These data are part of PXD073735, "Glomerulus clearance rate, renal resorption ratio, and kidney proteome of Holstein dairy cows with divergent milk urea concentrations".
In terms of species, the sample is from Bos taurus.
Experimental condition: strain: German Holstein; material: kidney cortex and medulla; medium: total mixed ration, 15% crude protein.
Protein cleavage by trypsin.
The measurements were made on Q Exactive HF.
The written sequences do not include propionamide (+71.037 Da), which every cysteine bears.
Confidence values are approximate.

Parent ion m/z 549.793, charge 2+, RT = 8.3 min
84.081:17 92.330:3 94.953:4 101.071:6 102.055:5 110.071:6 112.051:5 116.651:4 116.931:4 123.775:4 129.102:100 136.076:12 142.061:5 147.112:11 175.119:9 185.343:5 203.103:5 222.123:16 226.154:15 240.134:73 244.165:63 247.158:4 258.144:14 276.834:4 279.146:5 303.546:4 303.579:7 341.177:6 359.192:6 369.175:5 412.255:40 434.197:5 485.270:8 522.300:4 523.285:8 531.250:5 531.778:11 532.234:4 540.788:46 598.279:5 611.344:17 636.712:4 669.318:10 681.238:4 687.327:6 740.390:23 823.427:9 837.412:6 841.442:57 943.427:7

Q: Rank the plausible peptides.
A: EKTEAQPAPK
Confidence in the match: almost certain, 99%

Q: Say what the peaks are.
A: 84.081 imm. K-NH3 | 101.071 imm. Q | 102.055 a1 | 129.102 y1-H2O | 147.112 y1 | 226.154 y2-H2O | 240.134 b2-H2O | 244.165 y2 | 258.144 b2 | 341.177 b3-H2O | 359.192 b3 | 412.255 y4 | 485.270 y9++ | 523.285 y5-NH3 | 540.788 parent-H2O++ | 611.344 y6 | 669.318 b6-H2O | 687.327 b6 | 740.390 y7 | 823.427 y8-H2O | 837.412 b8-H2O | 841.442 y8

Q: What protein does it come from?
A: A-kinase anchoring protein 12 (AKAP12, A0A3Q1MSB2), residues 833 to 842.

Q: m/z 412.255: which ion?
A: m/z 412.255 = y4; the last 4 residues (PAPK), charge 1+.

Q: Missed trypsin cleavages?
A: The chain stayed uncut after K2, which makes 1.